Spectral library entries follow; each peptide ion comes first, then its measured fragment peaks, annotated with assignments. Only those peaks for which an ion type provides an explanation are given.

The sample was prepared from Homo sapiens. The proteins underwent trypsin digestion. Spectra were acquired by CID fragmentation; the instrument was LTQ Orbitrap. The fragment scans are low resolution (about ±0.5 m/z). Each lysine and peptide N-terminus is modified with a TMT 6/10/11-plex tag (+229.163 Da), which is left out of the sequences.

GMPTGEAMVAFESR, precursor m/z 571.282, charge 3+
262.1[0.067] "y2"
354.6[0.028] "y6^2"
391.2[0.093] "y3"
392.3[0.021] "y3 M+1"
420.1[0.033] "y7^2"
437.3[0.173] "b7^2"
502.8[0.310] "b8^2"
538.2[0.386] "y4"
539.2[0.064] "y4 M+1"
543.3[0.061] "b9-H2O^2"
552.4[1.000] "b9^2"
565.4[0.030] "p-H2O^3"
587.8[0.651] "b10^2"
591.2[0.020] "y5-H2O"
609.3[0.340] "y5"
610.4[0.065] "y5 M+1"
661.2[0.123] "b11^2"
708.3[0.128] "y6"
709.2[0.042] "y6 M+1"
725.9[0.214] "b12^2"
769.2[0.088] "b13^2"
839.4[0.067] "y7"
840.5[0.022] "y7 M+1"
873.3[0.098] "b7"
874.4[0.033] "b7 M+1"
1004.4[0.070] "b8"
1005.4[0.026] "b8 M+1"
1174.5[0.012] "b10"
Chance of being right: 0.99

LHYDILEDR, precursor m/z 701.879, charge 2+
290.1[0.199] "y2"
343.3[0.177] "b1"
379.8[0.124] "b4^2"
480.2[0.232] "b2"
628.3[0.061] "y5-NH3"
643.2[0.089] "b3"
645.3[0.897] "y5"
646.4[0.083] "y5 M+1"
693.1[0.389] "p-H2O^2"
758.3[1.000] "b4"
759.4[0.189] "b4 M+1"
871.2[0.122] "b5"
872.3[0.036] "b5 M+1"
923.3[0.205] "y7"
984.5[0.142] "b6"
985.4[0.074] "b6 M+1"
1060.4[0.349] "y8"
1061.5[0.083] "y8 M+1"
1113.8[0.458] "b7"
1228.6[0.569] "b8"
1229.7[0.064] "b8 M+1"
Chance of being right: 0.99